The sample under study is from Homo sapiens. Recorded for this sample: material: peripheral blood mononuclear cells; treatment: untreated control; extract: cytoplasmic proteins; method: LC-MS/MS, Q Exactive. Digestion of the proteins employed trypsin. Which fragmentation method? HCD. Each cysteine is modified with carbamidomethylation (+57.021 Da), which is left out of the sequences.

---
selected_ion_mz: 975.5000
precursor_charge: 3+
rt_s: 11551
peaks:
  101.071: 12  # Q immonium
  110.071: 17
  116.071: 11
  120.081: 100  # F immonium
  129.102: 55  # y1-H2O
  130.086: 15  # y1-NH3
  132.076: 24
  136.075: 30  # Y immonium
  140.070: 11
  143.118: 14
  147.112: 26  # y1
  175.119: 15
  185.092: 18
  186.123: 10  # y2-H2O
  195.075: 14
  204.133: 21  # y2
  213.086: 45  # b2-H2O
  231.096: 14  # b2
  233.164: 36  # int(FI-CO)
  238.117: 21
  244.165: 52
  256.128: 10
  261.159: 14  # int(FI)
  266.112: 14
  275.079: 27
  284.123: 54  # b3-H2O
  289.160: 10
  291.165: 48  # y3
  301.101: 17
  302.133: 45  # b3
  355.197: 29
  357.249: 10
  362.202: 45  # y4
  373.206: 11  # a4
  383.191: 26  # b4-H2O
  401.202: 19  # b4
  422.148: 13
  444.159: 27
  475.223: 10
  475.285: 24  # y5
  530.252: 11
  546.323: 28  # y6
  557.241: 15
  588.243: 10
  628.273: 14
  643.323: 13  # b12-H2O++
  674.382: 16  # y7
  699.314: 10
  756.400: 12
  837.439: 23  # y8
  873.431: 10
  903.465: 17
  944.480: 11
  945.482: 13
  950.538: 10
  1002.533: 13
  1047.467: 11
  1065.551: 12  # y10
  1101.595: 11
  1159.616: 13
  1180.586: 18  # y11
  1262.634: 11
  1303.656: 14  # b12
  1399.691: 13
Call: ETAVFINISRGDVVNQDDLYQALASGK via the M+1 peak (medium); alternatively ETAVFINISRGDVVN[+0.9840]QDDLYQALASGK (very low)
Protein's organism: Homo sapiens | Neutral mass: 2923.478 Da (M+1 peak)